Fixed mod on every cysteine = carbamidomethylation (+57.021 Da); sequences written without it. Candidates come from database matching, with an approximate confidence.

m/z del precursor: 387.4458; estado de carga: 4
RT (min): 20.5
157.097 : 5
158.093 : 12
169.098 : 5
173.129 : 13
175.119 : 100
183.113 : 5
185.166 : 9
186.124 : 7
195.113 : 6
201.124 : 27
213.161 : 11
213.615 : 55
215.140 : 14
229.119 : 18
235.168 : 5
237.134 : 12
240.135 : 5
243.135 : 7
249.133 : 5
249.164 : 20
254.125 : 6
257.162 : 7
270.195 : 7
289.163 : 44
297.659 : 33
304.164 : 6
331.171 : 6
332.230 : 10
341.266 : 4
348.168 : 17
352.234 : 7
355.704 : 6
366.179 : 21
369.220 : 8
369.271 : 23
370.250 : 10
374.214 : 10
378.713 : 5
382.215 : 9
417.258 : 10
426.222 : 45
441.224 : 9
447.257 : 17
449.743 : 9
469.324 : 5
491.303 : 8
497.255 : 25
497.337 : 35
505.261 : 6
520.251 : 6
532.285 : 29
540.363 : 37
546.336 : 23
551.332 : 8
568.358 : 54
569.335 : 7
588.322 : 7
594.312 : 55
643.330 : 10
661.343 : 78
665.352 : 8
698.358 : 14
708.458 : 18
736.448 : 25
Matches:
  HVEPGETVEKHER (confidence 99%)
PTMs: none | Elemental formula: C65H103N21O23 | Precursor mass error: +0.3 ppm | Intensity explained: 19% | Cleavages seen: 8 of 12 | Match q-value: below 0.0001 | Neutral mass: 1545.754 Da | Stretches of unproven order: H1-V2, P4-G5, T7-V8, E9-K10
Explained peaks: 175.119 y1 | 366.179 b3 | 348.168 b3-H2O | 698.358 y5 | 158.093 y1-NH3 | 237.134 b2 | 441.224 y3 | 449.743 y7++ | 505.261 y8-H2O++ | 520.251 b5 | 304.164 y2
Likely interfering peptide: RIVQAPAHGGR (3+), giving 270.195 b2 | 289.163 y3 | 426.222 y4 | 568.358 b5 | 594.312 y6 | 665.352 y7 | 736.448 b7

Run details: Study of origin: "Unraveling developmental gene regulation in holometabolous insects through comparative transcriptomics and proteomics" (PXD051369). The analysed material came from Bombyx mori. Recorded for this sample: material: whole animal; time: pupa, day 3 post-pupation; stage: pupa. Proteins were cut into peptides with trypsin. The spectra come from Orbitrap Exploris 480, and fragmentation was by HCD.